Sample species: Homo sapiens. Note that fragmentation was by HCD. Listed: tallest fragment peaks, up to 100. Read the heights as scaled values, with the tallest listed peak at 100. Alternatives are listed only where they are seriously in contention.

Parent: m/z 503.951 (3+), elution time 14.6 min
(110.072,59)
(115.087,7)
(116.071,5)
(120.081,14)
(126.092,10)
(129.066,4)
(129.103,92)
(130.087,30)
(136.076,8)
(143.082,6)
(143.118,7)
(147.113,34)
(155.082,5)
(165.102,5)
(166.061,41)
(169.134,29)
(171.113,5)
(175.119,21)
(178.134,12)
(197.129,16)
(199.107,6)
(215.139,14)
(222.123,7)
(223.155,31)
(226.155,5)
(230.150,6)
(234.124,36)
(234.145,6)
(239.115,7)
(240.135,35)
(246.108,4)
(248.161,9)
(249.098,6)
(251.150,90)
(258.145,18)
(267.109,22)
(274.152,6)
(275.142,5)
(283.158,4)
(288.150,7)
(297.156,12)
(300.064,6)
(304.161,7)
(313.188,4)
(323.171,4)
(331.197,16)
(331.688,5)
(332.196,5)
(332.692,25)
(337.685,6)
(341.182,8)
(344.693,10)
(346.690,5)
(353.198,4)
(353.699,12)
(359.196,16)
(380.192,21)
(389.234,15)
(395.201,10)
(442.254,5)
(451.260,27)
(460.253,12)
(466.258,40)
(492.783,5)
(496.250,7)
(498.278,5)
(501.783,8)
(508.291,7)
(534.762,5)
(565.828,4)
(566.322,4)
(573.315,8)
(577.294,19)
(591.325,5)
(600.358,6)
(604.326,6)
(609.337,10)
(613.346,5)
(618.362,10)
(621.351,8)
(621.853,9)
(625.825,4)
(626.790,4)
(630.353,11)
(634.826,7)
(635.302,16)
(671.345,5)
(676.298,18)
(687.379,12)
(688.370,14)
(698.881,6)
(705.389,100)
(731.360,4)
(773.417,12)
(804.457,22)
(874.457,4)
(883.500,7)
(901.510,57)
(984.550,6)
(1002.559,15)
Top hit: LHEKTPVSDRVTK
Chance of being right: 0.99
Close rivals: -
PTMs: none
Monoisotopic mass: 1508.8311 Da
Matched intensity: 64%
Bond coverage: 10 of 12
Source protein: Albumin (ALB, P02768)
Location: 487-499
Protein's organism: Homo sapiens
Neutral mass: 1508.831 Da
Order not fixed by the main ion series: D9-V11
Identified fragments:
mz,ion
705.39,y6
129.10,y1-H2O
251.15,b2
110.07,imm. H
901.51,y8
466.26,y12+++
240.14,internal EK-H2O
147.11,y1
223.16,a2
130.09,y1-NH3
169.13,internal PV-CO
451.26,y8++
267.11,internal HE
804.46,y7
380.19,b3
258.15,internal EK
197.13,internal PV
1002.56,y9
687.38,y6-H2O
353.70,b6++
630.35,y11++
344.69,b6-H2O++
609.34,b5
395.20,internal HEK
618.36,y5
621.85,y11-H2O++ isotope
248.16,y2
501.78,y9++
621.35,y11-H2O++
508.29,b4
883.50,y8-H2O
496.25,internal HEKT
239.12,internal HE-CO
249.10,internal HE-H2O
230.15,y2-H2O
698.88,y12++
199.11,internal TP
984.55,y9-H2O
116.07,y2-NH3++
498.28,parent-NH3+++
492.78,y9-H2O++
442.25,y8-H2O++
171.11,internal TP-CO
591.33,b5-H2O
565.83,y10++
353.20,y6++